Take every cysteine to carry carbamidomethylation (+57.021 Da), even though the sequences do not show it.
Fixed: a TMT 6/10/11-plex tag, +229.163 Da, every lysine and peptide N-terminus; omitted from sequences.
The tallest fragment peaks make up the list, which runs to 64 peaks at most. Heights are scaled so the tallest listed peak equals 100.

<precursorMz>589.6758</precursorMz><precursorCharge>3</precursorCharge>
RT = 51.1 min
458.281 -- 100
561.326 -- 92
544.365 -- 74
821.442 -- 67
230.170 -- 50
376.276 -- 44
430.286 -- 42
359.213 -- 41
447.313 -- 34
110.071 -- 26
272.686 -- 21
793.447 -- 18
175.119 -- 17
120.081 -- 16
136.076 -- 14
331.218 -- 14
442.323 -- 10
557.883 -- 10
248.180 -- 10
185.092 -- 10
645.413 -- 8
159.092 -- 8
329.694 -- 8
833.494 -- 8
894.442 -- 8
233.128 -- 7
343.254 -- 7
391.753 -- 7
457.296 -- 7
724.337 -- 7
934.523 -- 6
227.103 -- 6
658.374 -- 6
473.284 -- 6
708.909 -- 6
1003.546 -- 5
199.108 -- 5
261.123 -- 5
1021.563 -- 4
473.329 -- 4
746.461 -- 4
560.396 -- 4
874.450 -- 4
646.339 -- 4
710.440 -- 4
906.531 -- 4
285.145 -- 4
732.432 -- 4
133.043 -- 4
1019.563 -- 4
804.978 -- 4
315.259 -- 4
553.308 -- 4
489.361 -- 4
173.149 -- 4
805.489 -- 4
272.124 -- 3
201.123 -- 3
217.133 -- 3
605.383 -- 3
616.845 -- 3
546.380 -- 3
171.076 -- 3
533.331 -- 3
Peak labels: 376.28 -> y1 +K, 447.31 -> y2 +A, 544.37 -> y3 +P, 272.69 -> y3++, 645.41 -> y4 +T, 746.46 -> y5 +T, 833.49 -> y6 +S, 331.22 -> b1 +T, 430.29 -> b2 +V, 561.33 -> b3 +M, 658.37 -> b4 +P, 821.44 -> b5 +Y, 934.52 -> b6 +I, 1021.56 -> b7 +S, 1003.55 -> b7-H2O, 533.33 -> a3, 793.45 -> a5, 906.53 -> a6, 199.11 -> internal TP, 201.12 -> internal IS, 233.13 -> internal PY-CO, 261.12 -> internal PY, 136.08 -> immonium Y, 230.17 -> tag ion
Candidate peptides:
* TVMPYISTTPAK (confident)
Molecular formula: C75[13C]8H137N15[15N]2O22S
Monoisotopic mass: 1766.0054 Da
Precursor mass error: +0.1 ppm
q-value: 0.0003
From protein: Integrin beta-1 (Itgb1, P09055)
Position in protein: 191-202
Observed mass: 1766.006 Da
Stretches of unproven order: none

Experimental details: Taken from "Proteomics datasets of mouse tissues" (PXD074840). Species of origin: Mus musculus. The sample: strain: C57BL/6N; sex: male and female mixed in TMT set. Proteins were cut into peptides with trypsin. Spectra were acquired by HCD fragmentation; the instrument was Orbitrap Exploris 240.